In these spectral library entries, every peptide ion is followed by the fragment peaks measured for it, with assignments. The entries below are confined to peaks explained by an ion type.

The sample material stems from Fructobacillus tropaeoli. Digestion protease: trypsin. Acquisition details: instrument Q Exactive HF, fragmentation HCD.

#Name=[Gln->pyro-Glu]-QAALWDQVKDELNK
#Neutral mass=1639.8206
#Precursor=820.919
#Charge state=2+
86.097 [100.0] "immonium L/I"
159.092 [29.7] "immonium W"
129.102 [21.1] "y1-H2O"
339.203 [19.1] "a4"
72.081 [17.7] "immonium V"
84.082 [14.1] "immonium K-NH3"
147.113 [12.0] "y1"
367.197 [11.5] "b4"
261.156 [10.7] "y2"
553.277 [7.3] "b5"
226.118 [6.7] "a3"
87.056 [6.2] "immonium N"
130.086 [5.9] "y1-NH3"
244.130 [5.5] "y2-NH3"
200.140 [5.2] "int(QV-CO)"
228.134 [4.8] "int(QV)"
618.306 [4.4] "y5"
746.410 [4.1] "y6"
84.045 [4.0] "a1"
374.245 [3.8] "y3"
101.071 [3.7] "immonium Q"
503.287 [3.6] "y4"
102.055 [3.1] "immonium E"
How sure: 99%

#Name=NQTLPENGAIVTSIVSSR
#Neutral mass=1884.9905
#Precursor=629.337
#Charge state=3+
86.097 [100.0] "immonium L/I"
72.081 [42.9] "immonium V"
101.071 [25.1] "immonium Q"
243.109 [18.4] "b2"
448.251 [16.5] "y4"
173.128 [14.0] "int(VT-CO)"
648.368 [13.7] "y6"
70.066 [13.6] "immonium P"
749.414 [13.4] "y7"
326.146 [13.3] "b3-H2O"
439.227 [13.0] "b4-H2O"
129.066 [9.8] "int(GA)"
201.122 [9.4] "int(VT)"
349.182 [7.9] "y3"
87.056 [7.1] "a1"
341.145 [7.0] "int(PEN)"
84.045 [6.7] "immonium E-H2O"
561.333 [5.8] "y5"
226.082 [5.8] "b2-NH3"
344.155 [5.6] "b3"
227.102 [5.5] "int(PE)"
175.119 [5.4] "y1"
457.240 [5.4] "b4"
398.166 [5.1] "int(PENG)"
185.165 [4.7] "int(IV-CO)"
469.205 [4.7] "int(PENGA)"
102.055 [4.6] "immonium E"
74.061 [4.5] "immonium T"
582.288 [4.1] "int(PENGAI)"
848.479 [3.6] "y8"
242.150 [3.1] "int(GAI)"
213.158 [3.0] "int(IV)"
262.151 [2.9] "y2"
197.128 [2.8] "int(TL-H2O)"
199.108 [2.6] "int(PE-CO)"
189.087 [2.4] "int(TS)"
215.139 [2.3] "int(TL)"
327.130 [2.2] "b3-NH3"
230.115 [2.1] "int(QT)"
How sure: 99%

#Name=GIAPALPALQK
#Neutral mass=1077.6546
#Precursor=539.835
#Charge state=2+
171.113 [100.0] "b2"
143.118 [82.9] "a2"
169.097 [81.0] "int(AP)"
70.066 [73.7] "immonium P"
556.345 [71.3] "y5"
86.097 [67.7] "immonium L/I"
282.181 [35.1] "int(IAP)"
141.102 [34.6] "int(AP-CO)"
242.150 [19.6] "b3"
147.113 [16.9] "y1"
669.428 [16.8] "y6"
419.263 [16.7] "y8^2"
129.102 [15.3] "y1-H2O"
410.239 [14.2] "b5"
240.134 [14.0] "int(APA)"
740.466 [11.5] "y7"
84.081 [10.3] "immonium K-NH3"
101.071 [9.5] "immonium Q"
275.171 [8.8] "y2"
450.273 [8.5] "int(PALPA)"
258.143 [8.3] "y2-NH3"
130.086 [7.9] "y1-NH3"
388.254 [7.2] "y3"
353.218 [7.1] "int(IAPA)"
563.359 [6.6] "int(PALPAL)"
837.520 [5.8] "y8"
84.045 [5.0] "immonium Q-NH3"
257.161 [4.7] "y2-H2O"
157.133 [4.0] "int(IA-CO)"
459.293 [3.9] "y4"
523.325 [3.1] "b6"
691.411 [2.9] "b8"
185.129 [2.6] "int(IA)"
How sure: 99%

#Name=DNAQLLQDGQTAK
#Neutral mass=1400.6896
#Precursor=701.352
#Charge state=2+
230.077 [100.0] "b2"
301.114 [56.6] "b3"
200.103 [32.9] "int(AQ)"
101.071 [27.5] "immonium Q"
429.173 [26.2] "b4"
412.145 [25.0] "b4-NH3"
504.278 [22.7] "y5"
619.304 [21.8] "y6"
147.113 [17.8] "y1"
747.356 [16.8] "y7"
319.197 [15.8] "y3"
86.097 [15.7] "immonium L/I"
242.149 [15.2] "int(QL)"
88.040 [14.8] "a1"
283.103 [13.6] "b3-H2O"
202.082 [11.6] "a2"
84.045 [11.2] "immonium Q-NH3"
218.150 [11.0] "y2"
284.087 [10.2] "b3-NH3"
525.226 [9.9] "b5-NH3"
212.066 [9.4] "b2-H2O"
860.445 [9.2] "y8"
130.086 [8.4] "y1-NH3"
213.050 [7.8] "b2-NH3"
214.155 [7.6] "int(QL-CO)"
542.258 [7.6] "b5"
313.186 [7.5] "int(AQL)"
730.337 [7.4] "y7-NH3"
411.164 [7.2] "b4-H2O"
186.087 [5.9] "int(NA)"
129.102 [5.3] "y1-H2O"
244.092 [4.4] "int(QD)"
638.315 [4.3] "b6-NH3"
314.145 [3.9] "int(NAQ)"
357.177 [3.6] "int(LQD)"
How sure: 99%